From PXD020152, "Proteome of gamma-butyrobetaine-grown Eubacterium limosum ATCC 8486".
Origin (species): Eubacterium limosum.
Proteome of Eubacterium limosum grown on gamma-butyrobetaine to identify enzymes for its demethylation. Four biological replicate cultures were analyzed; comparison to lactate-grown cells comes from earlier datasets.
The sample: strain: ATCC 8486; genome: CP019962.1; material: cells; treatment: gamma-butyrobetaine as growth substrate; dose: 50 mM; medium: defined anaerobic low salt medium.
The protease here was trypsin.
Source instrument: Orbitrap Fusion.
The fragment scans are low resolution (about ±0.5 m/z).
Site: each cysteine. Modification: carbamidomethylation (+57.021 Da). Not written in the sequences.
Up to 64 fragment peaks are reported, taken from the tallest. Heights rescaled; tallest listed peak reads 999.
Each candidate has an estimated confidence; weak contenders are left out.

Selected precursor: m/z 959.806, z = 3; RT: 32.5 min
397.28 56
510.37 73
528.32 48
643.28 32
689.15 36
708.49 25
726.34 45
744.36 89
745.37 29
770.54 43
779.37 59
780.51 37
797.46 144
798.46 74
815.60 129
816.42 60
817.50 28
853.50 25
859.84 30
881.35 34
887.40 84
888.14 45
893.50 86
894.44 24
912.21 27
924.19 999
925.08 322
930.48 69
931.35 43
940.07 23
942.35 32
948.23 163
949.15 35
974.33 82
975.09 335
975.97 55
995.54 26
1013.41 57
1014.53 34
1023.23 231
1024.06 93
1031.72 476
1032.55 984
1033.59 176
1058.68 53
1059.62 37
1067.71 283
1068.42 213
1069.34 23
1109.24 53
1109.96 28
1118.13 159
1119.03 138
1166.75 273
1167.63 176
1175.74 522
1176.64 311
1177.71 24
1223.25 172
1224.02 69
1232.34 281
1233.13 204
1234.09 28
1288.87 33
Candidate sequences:
#1 SLTILDTADTPPIYVEDDDKSNEAVR | 90%
Chemical formula: C123H197N31O48
Share of listed intensity explained: 51%
Cleavages seen: 10 of 25
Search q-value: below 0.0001
Protein match: Aspartate--tRNA ligase (aspS, A0AAC9QTV8)
Location: 103-128
Annotated peaks: 397.28 [b4-H2O] | 510.37 [b5-H2O] | 528.32 [b5] | 744.36 [b7] | 745.37 [b7 M+1] | 770.54 [y13^2+] | 797.46 [b8-H2O] | 798.46 [b8-H2O M+1] | 815.60 [b8] | 816.42 [b8 M+1] | 893.50 [y24^3+] | 924.19 [y16^2+] | 930.48 [b9] | 931.35 [b9 M+1] | 974.33 [y17^2+] | 1023.23 [y18-H2O^2+] | 1031.72 [b10] | 1067.71 [y19^2+] | 1118.13 [y20^2+] | 1166.75 [y21-H2O^2+] | 1175.74 [y21^2+] | 1223.25 [y22-H2O^2+] | 1232.34 [y22^2+] | 1288.87 [y23^2+]